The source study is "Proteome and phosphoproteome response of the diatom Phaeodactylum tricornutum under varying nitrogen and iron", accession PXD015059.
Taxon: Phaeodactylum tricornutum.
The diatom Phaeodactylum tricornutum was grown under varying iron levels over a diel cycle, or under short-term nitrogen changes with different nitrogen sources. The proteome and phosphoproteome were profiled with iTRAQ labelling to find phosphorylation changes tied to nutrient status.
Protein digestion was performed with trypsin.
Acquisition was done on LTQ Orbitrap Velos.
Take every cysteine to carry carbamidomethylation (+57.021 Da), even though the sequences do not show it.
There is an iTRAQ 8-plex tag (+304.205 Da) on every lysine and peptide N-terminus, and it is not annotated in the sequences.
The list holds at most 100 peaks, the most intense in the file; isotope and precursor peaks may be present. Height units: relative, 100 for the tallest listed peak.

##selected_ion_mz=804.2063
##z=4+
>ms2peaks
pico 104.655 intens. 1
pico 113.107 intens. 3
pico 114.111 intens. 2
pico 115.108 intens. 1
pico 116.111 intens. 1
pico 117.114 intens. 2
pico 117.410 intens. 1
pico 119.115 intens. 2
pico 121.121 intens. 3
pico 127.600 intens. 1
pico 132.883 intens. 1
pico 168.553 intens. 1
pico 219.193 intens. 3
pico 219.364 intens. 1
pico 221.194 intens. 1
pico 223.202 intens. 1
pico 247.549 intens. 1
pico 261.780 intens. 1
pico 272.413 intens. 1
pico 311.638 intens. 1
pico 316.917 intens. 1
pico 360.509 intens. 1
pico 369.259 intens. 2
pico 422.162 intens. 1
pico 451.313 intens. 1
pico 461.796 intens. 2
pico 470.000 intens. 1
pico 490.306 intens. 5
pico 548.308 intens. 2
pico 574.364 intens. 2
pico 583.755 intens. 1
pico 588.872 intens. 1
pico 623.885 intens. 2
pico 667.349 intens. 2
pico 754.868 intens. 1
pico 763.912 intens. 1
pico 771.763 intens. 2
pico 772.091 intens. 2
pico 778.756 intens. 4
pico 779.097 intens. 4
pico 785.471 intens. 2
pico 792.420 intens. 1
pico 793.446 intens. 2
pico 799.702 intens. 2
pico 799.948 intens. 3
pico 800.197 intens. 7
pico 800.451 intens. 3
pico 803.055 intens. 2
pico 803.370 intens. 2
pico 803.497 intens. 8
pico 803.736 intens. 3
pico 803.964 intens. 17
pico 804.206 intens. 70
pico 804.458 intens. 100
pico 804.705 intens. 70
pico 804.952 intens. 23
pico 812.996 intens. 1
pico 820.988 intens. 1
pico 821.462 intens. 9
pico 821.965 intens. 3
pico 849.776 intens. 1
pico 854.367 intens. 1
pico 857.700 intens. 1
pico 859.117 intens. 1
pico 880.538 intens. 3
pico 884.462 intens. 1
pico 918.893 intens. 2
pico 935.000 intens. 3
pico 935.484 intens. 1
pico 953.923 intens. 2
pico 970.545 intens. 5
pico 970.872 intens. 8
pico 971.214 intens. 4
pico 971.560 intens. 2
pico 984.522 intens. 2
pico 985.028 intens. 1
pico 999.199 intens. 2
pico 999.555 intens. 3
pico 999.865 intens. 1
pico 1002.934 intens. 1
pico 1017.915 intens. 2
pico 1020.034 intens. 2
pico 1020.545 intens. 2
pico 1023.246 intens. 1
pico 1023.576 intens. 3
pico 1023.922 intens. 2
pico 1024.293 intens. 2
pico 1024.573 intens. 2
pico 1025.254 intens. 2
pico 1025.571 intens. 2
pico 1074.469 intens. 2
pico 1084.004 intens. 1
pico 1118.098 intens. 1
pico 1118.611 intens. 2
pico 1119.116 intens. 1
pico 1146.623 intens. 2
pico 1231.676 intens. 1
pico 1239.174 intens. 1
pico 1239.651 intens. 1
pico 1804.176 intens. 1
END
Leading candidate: KNAGPVAVTIETTRGDDGALTSK, high
Modifications: only the fixed ones
Calculated mass: 3212.8133 Da
Error: -5.3 ppm
Bond coverage: 10 of 22
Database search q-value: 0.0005
Source protein: Uncharacterized protein (PHATRDRAFT_50236, B7GDE6)
Residues: 30-52
Protein's organism: Phaeodactylum tricornutum
Residues whose order the peaks leave open: N2-A3, P5-V6, I10-D17, G18-A19, L20-S22
Peak labels:
113.107 → reporter
114.111 → reporter
115.108 → reporter
116.111 → reporter
117.114 → reporter
119.115 → reporter
121.121 → reporter
369.259 → b1^2+
451.313 → y1
461.796 → b3^2+
490.306 → b4^2+
623.885 → b7^2+
778.756 → b17^3+
779.097 → b17^3+ 13C
799.702 → precursor-H2O^4+
799.948 → precursor-NH3^4+
800.197 → precursor-NH3^4+ 13C
800.451 → precursor-NH3^4+ 13C2
804.206 → precursor^4+
804.458 → precursor^4+ 13C
804.705 → precursor^4+ 13C2
804.952 → precursor^4+ 13C3
821.462 → b19^3+
880.538 → y6
884.462 → y14^2+
935.000 → y15^2+
984.522 → y16^2+
985.028 → y16^2+ 13C
1020.034 → y17^2+
1118.098 → y19^2+
1146.623 → y20^2+
1231.676 → b19^2+
1239.174 → y22^2+